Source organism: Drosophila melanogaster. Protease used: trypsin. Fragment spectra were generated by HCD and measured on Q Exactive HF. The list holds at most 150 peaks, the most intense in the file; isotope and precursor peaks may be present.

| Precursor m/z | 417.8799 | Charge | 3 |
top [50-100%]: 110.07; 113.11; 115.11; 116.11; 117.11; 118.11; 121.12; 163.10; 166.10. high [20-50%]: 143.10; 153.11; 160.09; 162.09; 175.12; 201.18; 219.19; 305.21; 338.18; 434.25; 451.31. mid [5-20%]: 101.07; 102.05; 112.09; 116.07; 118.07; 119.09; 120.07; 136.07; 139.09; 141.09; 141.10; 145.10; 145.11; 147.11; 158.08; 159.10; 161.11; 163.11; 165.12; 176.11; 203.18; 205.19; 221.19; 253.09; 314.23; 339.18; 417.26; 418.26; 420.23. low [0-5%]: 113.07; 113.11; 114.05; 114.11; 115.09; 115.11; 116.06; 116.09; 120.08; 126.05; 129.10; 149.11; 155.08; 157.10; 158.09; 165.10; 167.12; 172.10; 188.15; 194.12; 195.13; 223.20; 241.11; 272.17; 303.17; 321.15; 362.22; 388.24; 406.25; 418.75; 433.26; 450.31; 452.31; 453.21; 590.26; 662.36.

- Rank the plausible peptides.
  (itraq8)-ELDHDYR
Probability correct: 0.90

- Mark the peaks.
  imm(E): 102.05
imm(H): 110.07
imm(R-NH3): 112.09
reporter: 113.11
reporter: 113.11
reporter: 114.11
reporter: 115.11
reporter: 115.11
reporter: 116.11
reporter: 117.11
reporter: 118.11
reporter: 121.12
imm(Y): 136.07
y1-NH3: 158.09
y1: 175.12
y2-NH3: 321.15
y2: 338.18
y2 isotope: 339.18
a1: 406.25
b1: 434.25
y3: 453.21
y4: 590.26
b3: 662.36